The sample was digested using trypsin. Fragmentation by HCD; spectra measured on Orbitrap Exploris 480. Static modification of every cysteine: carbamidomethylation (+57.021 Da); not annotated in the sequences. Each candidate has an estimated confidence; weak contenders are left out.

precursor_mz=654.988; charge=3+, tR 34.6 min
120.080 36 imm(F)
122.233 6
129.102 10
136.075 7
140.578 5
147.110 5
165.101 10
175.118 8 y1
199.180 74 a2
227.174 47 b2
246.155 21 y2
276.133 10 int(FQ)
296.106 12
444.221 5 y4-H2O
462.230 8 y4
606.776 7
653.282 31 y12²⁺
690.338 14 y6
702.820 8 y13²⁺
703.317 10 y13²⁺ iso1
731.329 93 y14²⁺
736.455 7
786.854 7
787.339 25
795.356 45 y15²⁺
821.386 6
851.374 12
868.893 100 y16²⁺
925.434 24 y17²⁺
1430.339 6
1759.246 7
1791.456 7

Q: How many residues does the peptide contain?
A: The peptide has 18 residues.

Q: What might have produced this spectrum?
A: ILFQGVGGRDDDEVSEAR, 99%

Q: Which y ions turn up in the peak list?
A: y1, y2, y4, y6, y12, y13, y14, y15, y16 and y17.